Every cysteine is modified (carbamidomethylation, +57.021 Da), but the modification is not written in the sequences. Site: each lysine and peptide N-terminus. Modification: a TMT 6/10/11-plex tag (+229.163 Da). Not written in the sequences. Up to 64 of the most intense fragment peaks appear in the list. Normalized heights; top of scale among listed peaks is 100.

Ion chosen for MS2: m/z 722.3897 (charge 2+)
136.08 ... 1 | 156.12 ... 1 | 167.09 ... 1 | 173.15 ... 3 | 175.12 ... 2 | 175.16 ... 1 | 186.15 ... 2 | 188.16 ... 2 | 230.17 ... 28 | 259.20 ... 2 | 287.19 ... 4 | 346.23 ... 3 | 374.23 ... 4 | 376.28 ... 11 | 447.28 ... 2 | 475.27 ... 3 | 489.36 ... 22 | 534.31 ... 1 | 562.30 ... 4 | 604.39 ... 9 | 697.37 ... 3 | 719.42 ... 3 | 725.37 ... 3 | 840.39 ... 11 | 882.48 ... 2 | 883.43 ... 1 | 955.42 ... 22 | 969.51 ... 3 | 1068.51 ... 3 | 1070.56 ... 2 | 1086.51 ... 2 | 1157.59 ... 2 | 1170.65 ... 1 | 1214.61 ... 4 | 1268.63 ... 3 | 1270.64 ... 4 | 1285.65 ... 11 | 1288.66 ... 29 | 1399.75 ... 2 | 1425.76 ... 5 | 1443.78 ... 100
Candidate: GSTSYDDLK (secure, 99%)
PTMs: only the fixed ones
Precursor mass error: -0.7 ppm
Explained intensity: 77%
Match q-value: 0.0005
Taxon: Cupriavidus necator
Measured neutral mass: 1442.765 Da
Fragment matches:
376.28,y1+
489.36,y2+
604.39,y3+
719.42,y4+
882.48,y5+
969.51,y6+
1070.56,y7+
1157.59,y8+
287.19,b1+
374.23,b2+
475.27,b3+
562.30,b4+
725.37,b5+
840.39,b6+
955.42,b7+
1068.51,b8+
259.20,a1+
346.23,a2+
447.28,a3+
534.31,a4+
697.37,a5+
1443.78,precursor+
136.08,Y immonium
230.17,tag ion

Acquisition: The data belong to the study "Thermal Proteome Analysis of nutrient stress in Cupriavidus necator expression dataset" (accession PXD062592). Biological source: Cupriavidus necator H16. Sample details: strain: H16; material: cells. Protease: trypsin. The mass spectrometer was Q Exactive. The peak lists were processed by MaxQuant, which moves fragments of known charge to their 1+ m/z.